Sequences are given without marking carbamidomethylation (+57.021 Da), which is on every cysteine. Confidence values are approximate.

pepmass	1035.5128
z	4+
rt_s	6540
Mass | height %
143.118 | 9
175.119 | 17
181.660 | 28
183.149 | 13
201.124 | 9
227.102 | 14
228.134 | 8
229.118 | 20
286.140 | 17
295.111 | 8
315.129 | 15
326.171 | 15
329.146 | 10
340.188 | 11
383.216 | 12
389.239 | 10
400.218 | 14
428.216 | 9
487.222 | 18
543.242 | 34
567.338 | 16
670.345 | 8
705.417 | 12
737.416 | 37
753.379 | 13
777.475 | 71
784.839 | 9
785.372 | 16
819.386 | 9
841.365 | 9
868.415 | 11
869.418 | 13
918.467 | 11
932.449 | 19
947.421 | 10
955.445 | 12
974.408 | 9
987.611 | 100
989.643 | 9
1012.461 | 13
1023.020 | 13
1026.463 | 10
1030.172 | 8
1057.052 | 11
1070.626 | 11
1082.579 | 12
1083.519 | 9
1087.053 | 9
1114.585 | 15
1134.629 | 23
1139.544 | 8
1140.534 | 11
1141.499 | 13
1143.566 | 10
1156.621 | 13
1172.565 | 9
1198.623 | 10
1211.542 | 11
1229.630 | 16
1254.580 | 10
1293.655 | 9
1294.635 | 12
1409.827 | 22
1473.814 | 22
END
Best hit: VEGAADPLDSQGAGDQGLM[Oxidation]FGYAINATPELM[Oxidation]PLPIALAHR - 0.90
Modifications: oxidation on M19 and oxidation on M31
Molecular formula: C181H284N48O59S2
Theoretical neutral mass: 4138.0140 Da
Mass error: +2.0 ppm
Explained intensity: 63%
Bond coverage: 18 of 39
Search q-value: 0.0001
Taxon: Mycobacterium tuberculosis
Observed mass: 4138.022 Da
Residues the ladder does not order: V1-E2, P7-L8, Q11-G12, G14-L18, M19-F20, G21-T27, P28-L30, P32-L33, P34-I35, A36-L37, A38-H39
Annotation: 175.119 is y(1)+; 383.216 is y(3)+; 567.338 is y(5)+; 777.475 is y(7)+; 389.239 is y(7)++; 987.611 is y(9)+; 1134.629 is y(10)+; 1473.814 is y(13)+; 737.416 is y(13)++; 1082.579 is y(20)++; 1229.630 is y(22)++; 229.118 is b(2)+; 286.140 is b(3)+; 428.216 is b(5)+; 543.242 is b(6)+; 753.379 is b(8)+; 868.415 is b(9)+; 955.445 is b(10)+; 1140.534 is b(12)+; 1211.542 is b(13)+; 1409.827 is y(13)-CH4SO+; 705.417 is y(13)-CH4SO++; 201.124 is a(2)+; 400.218 is a(5)+; 227.102 is internal PE; 228.134 is internal IN; 295.111 is internal M[Oxidation]F; 315.129 is internal GAAD; 326.171 is internal DPL; 329.146 is internal EGAA; 340.188 is internal PEL; 487.222 is internal PELM[Oxidation]

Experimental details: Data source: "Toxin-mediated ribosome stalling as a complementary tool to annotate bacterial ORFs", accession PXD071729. Organism of origin: Mycobacterium tuberculosis H37Rv. enzyme=trypsin. Measurements were performed with Orbitrap Eclipse as the instrument.